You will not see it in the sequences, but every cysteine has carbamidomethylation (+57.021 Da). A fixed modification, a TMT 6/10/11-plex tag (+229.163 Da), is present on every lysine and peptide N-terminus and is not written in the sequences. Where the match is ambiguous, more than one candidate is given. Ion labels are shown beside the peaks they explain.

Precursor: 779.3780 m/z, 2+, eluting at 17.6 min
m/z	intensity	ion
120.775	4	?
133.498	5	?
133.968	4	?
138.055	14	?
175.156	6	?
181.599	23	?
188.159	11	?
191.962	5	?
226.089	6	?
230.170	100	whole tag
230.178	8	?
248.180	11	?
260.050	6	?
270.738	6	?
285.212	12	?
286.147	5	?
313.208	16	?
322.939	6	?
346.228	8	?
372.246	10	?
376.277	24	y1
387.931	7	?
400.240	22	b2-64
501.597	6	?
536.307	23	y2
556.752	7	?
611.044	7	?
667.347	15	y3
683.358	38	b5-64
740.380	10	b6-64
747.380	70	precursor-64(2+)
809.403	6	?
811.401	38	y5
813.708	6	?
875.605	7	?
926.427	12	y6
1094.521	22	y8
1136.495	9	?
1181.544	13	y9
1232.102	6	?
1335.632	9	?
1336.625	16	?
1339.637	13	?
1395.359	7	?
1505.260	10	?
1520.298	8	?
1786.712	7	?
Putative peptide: M[+15.9949]SPADGSMCK
Assignment confidence: 99%
Modifications: oxidation on M1
Molecular formula: C57[13C]8H110N14[15N]2O21S3
Monoisotopic mass: 1556.7403 Da
Share of listed intensity explained: 56%
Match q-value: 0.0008
Observed mass: 1556.741 Da

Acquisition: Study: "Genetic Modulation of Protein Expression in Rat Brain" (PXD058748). Sampled organism(s): Rattus norvegicus. Recorded for this sample: material: whole brain. Proteolysis: trypsin. Instrument: Orbitrap Fusion, HCD.